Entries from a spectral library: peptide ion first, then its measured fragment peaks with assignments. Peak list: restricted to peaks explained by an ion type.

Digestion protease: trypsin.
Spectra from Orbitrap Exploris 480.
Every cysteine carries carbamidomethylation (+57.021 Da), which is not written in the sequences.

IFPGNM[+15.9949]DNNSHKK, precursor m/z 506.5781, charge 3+
MZ 110.071 INT 31 (H immonium); MZ 120.081 INT 100 (F immonium); MZ 129.102 INT 33 (y1-H2O); MZ 130.087 INT 6 (y1-NH3); MZ 147.113 INT 12 (y1); MZ 233.165 INT 90 (a2); MZ 261.160 INT 20 (b2); MZ 269.125 INT 13 (internal PGN)
MZ 275.208 INT 17 (y2); MZ 419.860 INT 19 (y11+++); MZ 531.184 INT 9 (internal PGNM[+15.9949]D); MZ 548.762 INT 10 (y10-CH4SO++); MZ 580.761 INT 14 (y10++); MZ 597.287 INT 34 (y11-CH4SO++); MZ 620.775 INT 10 (y11-NH3++); MZ 629.286 INT 54 (y11++)
MZ 727.384 INT 10 (y6); MZ 842.414 INT 10 (y7); MZ 1096.516 INT 8 (y10-CH4SO); MZ 1160.513 INT 6 (y10)
P(correct): 99%

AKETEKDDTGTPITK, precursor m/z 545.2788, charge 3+
MZ 102.055 INT 3 (E immonium); MZ 129.103 INT 100 (y1-H2O); MZ 130.087 INT 8 (y1-NH3); MZ 147.113 INT 13 (y1); MZ 183.114 INT 3 (b2-NH3); MZ 183.149 INT 4 (internal PI-CO); MZ 200.140 INT 11 (b2); MZ 211.144 INT 3 (internal PI)
MZ 230.150 INT 4 (y2-H2O); MZ 248.161 INT 18 (y2); MZ 312.193 INT 3 (internal TPI); MZ 329.182 INT 3 (b3); MZ 458.299 INT 15 (y4); MZ 521.601 INT 3 (y14+++); MZ 538.288 INT 5 (y10++); MZ 539.277 INT 3 (p-H2O+++)
MZ 579.768 INT 3 (b11-H2O++); MZ 616.370 INT 6 (y6); MZ 653.331 INT 7 (y12++); MZ 708.845 INT 11 (y13-H2O++); MZ 717.419 INT 7 (y7); MZ 717.852 INT 13 (y13++); MZ 832.443 INT 6 (y8); MZ 947.469 INT 8 (y9)
MZ 1075.563 INT 3 (y10); MZ 1176.544 INT 3 (b11)
P(correct): 99%

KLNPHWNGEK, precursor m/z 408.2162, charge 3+
MZ 101.108 INT 7 (a1); MZ 102.055 INT 16 (E immonium); MZ 110.071 INT 57 (H immonium); MZ 129.102 INT 100 (y1-H2O); MZ 130.066 INT 10 (y2-NH3++); MZ 130.086 INT 47 (y1-NH3); MZ 147.113 INT 61 (y1); MZ 159.092 INT 49 (W immonium)
MZ 207.125 INT 16 (internal PH-CO); MZ 228.135 INT 19 (internal LN); MZ 235.119 INT 25 (internal PH); MZ 324.147 INT 7 (internal HW); MZ 333.177 INT 16 (y3); MZ 339.204 INT 17 (b3-NH3); MZ 385.683 INT 44 (y6++); MZ 402.541 INT 25 (p-NH3+++)
MZ 425.205 INT 8 (y7-H2O++); MZ 430.195 INT 8 (y4-NH3); MZ 434.208 INT 54 (y7++); MZ 447.220 INT 23 (y4); MZ 465.730 INT 9 (b8-NH3++); MZ 482.722 INT 8 (y8-NH3++); MZ 491.232 INT 8 (y8++); MZ 547.773 INT 8 (y9++)
MZ 548.275 INT 9 (y9++ isotope); MZ 573.319 INT 9 (b5-NH3); MZ 590.336 INT 10 (b5); MZ 616.277 INT 7 (y5-NH3); MZ 633.299 INT 44 (y5); MZ 721.307 INT 8 (internal PHWNGE); MZ 770.354 INT 20 (y6); MZ 867.413 INT 39 (y7)
P(correct): 99%

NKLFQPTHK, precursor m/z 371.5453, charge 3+
MZ 101.071 INT 47 (Q immonium); MZ 110.071 INT 55 (H immonium); MZ 120.081 INT 100 (F immonium); MZ 129.102 INT 50 (y1-H2O); MZ 130.086 INT 9 (y1-NH3); MZ 147.113 INT 16 (y1); MZ 226.119 INT 15 (b2-NH3); MZ 232.634 INT 7 (y4-H2O++)
MZ 239.114 INT 17 (internal TH); MZ 241.639 INT 10 (y4++); MZ 243.145 INT 22 (b2); MZ 266.161 INT 21 (y2-H2O); MZ 284.171 INT 37 (y2); MZ 297.157 INT 7 (y5-NH3++); MZ 318.157 INT 8 (internal PTH-H2O); MZ 336.166 INT 9 (internal PTH)
MZ 338.218 INT 16 (b3-H2O); MZ 339.201 INT 8 (b3-NH3); MZ 356.229 INT 31 (b3); MZ 385.219 INT 21 (y3); MZ 464.262 INT 17 (y4-H2O); MZ 482.272 INT 60 (y4); MZ 486.270 INT 8 (b4-NH3); MZ 503.298 INT 27 (b4)
MZ 593.304 INT 20 (y5-NH3)
P(correct): 99%

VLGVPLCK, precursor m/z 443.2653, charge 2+
MZ 129.102 INT 21 (y1-H2O); MZ 183.149 INT 13 (internal PL-CO); MZ 185.164 INT 72 (a2); MZ 211.144 INT 14 (internal PL); MZ 213.159 INT 24 (b2); MZ 254.150 INT 6 (internal GVP); MZ 270.181 INT 23 (b3); MZ 289.132 INT 5 (y2-H2O)
MZ 307.143 INT 43 (y2); MZ 420.225 INT 6 (y3); MZ 499.268 INT 5 (y4-H2O); MZ 517.279 INT 100 (y4); MZ 673.371 INT 34 (y6); MZ 786.452 INT 12 (y7)
P(correct): 99%